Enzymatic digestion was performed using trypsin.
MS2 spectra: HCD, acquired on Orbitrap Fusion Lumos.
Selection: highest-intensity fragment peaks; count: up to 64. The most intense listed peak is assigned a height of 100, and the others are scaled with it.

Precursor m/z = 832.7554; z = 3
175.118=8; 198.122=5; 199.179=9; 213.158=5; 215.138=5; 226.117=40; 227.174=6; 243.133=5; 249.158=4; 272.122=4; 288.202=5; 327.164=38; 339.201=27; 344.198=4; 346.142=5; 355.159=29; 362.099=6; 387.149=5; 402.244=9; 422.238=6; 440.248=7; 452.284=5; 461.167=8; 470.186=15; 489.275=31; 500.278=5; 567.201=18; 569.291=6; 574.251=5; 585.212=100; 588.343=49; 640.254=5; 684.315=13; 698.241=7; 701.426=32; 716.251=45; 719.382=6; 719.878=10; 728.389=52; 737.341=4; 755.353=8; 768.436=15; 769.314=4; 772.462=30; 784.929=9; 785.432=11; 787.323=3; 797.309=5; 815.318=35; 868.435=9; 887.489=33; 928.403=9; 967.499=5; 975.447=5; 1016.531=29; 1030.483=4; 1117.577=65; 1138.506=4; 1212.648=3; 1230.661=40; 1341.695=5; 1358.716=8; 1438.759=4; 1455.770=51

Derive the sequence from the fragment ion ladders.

From precursor m/z 832.7554 and charge 3+, the neutral mass comes to 2495.244 Da.

Stepping through the y ions from the C-terminus, beginning from water plus a proton (19.018):
y1 175.118: +156.100 = R
y2 288.202: +113.084 = L/I
y3 402.244: +114.042 = N
y4 489.275: +87.031 = S
y5 588.343: +99.068 = V
y6 701.426: +113.083 = L/I
y7 772.462: +71.036 = A
y8 887.489: +115.027 = D
y9 1016.531: +129.042 = E
y10 1117.577: +101.046 = T
y11 1230.661: +113.084 = L/I
y12 1358.716: +128.055 = Q
y13 1455.770: +97.054 = P
Remainder from the last y ion to MH+: 1040.48 = a stretch that the mass alone does not identify

b ladder (N-terminus first), start = proton (1.007):
b? 355.159: +354.152 = a stretch that the mass alone does not identify
b? 470.186: +115.027 = D
b? 585.212: +115.026 = D
b? 716.251: +131.039 = M
b? 815.318: +99.067 = V
b? 928.403: +113.085 = L/I

The complement of y 1455.770 lies 113.09 from b 928.403: L/I

These steps get as far as <354.152>DDMVLLPQLTEDALVSNLR, leaving the gaps open. L = Leu or Ile.

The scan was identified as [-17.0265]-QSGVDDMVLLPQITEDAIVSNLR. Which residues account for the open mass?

- [-17.0265]-QSGV: calculated 354.154, observed 354.152
The whole peptide comes to 2495.258 Da, against 2495.244 measured.

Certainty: 99%
Identified fragments: y(1) (175.118), internal-PQ-28 (198.122), internal-LL-28 (199.179), internal-VL (213.158), internal-IT (215.138), internal-PQ (226.117), internal-LL (227.174), internal-GVD (272.122), y(2) (288.202), a(4) (327.164), internal-LPQ (339.201), internal-MVL (344.198), internal-DMV (346.142), b(4) (355.159), internal-DDM (362.099), internal-GVDD (387.149), y(3) (402.244), internal-PQIT (440.248), internal-LLPQ (452.284), internal-VDDM (461.167), b(5) (470.186), y(4) (489.275), b(6)-18 (567.201), internal-PQITE (569.291), b(6) (585.212), y(5) (588.343), internal-PQITED (684.315), b(7)-18 (698.241), y(6) (701.426), b(7) (716.251), y(13)-18(2+) (719.382), y(13)-17(2+) (719.878), y(13)(2+) (728.389), y(7) (772.462), y(14)(2+) (784.929), y(14)(2+) M+1 (785.432), a(8) (787.323), b(8)-18 (797.309), b(8) (815.318), y(8) (887.489), b(9) (928.403), y(9) (1016.531), y(10) (1117.577), y(11)-18 (1212.648), y(11) (1230.661), y(12)-17 (1341.695), y(12) (1358.716), y(13) (1455.770)